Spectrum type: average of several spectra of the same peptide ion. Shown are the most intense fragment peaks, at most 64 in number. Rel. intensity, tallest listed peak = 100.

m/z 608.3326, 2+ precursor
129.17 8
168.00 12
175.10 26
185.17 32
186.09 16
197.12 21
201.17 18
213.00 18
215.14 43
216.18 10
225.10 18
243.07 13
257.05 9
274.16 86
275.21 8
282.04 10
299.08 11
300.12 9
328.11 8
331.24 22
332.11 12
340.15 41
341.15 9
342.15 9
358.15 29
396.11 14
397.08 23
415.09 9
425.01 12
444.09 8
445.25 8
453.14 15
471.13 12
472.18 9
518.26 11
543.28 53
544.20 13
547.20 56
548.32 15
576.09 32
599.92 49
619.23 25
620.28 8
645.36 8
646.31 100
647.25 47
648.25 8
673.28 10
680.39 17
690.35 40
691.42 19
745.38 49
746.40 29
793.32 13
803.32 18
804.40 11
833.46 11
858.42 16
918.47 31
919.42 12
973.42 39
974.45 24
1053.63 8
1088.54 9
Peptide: EIDLVVGTDVR [confident]
Mods: none | Formula: C52H90N14O19 | Monoisotopic mass: 1214.6507 Da | Share of listed intensity explained: 47% | Order not shown by the fragments: E1-I2, G7-D9
Explained peaks:
y1+: 175.10
y2+: 274.16
y5+: 547.20
y6+: 646.31
y7+: 745.38
y8+: 858.42
y9+: 973.42
b2+: 243.07
b3+: 358.15
b4+: 471.13
b2-H2O+: 225.10
b3-H2O+: 340.15
b4-H2O+: 453.14
a2+: 215.14
y5+ iso1: 548.32
y6+ iso1: 647.25
y7+ iso1: 746.40
y9+ iso1: 974.45

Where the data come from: The origin of the sample is Zea mays. These are HCD spectra. Fragment m/z values are accurate only to about 0.5.